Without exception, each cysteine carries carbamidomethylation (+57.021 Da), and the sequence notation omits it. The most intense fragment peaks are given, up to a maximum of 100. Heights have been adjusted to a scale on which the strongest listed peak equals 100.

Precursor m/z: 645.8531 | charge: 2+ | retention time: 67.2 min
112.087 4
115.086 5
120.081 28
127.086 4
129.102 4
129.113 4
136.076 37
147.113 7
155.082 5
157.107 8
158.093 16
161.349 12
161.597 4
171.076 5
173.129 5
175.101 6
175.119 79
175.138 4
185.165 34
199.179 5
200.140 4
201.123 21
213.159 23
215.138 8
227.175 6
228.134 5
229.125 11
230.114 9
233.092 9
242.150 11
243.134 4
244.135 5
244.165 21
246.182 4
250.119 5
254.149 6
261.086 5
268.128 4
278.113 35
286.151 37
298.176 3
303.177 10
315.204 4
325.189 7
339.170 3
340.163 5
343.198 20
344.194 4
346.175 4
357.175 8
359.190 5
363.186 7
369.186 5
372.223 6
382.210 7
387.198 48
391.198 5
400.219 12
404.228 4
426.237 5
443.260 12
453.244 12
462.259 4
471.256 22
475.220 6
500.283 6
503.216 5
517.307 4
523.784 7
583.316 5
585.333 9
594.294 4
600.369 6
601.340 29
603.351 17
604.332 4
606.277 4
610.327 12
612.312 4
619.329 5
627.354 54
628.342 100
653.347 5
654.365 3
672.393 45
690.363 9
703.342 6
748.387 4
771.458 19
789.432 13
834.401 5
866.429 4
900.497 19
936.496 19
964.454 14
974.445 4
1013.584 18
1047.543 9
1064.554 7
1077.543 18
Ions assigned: 147.113 is y1, 363.186 is y3, 462.259 is y4, 672.393 is y6, 771.458 is y7, 900.497 is y8, 1013.584 is y9, 278.113 is b2, 391.198 is b3, 129.102 is y1-H2O, 261.086 is b2-NH3, 503.216 is b4-NH3, 250.119 is a2, 136.076 is Y immonium
Top candidate: YNLEVPLVSEK
Confidence: 99%
Intensity explained: 17%
Bond coverage: 7 of 10
From protein: High affinity immunoglobulin gamma Fc receptor I (Fcgr1a, A0A0B4J2J0)
Protein positions: 319-329
Probably co-isolated: DLQFVEVTDVK (2+, m/z 646.84): 246.182 is y2, 357.175 is b3, 690.363 is y6, 789.432 is y7, 936.496 is y8, 1064.554 is y9

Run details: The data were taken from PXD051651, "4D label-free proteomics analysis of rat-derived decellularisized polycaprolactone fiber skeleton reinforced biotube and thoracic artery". Sample from Rattus norvegicus. Recorded for this sample: material: decellularized polycaprolactone fiber reinforced biotube. Peptides were produced with trypsin as the protease. Instrument = Orbitrap Fusion; fragmentation = HCD.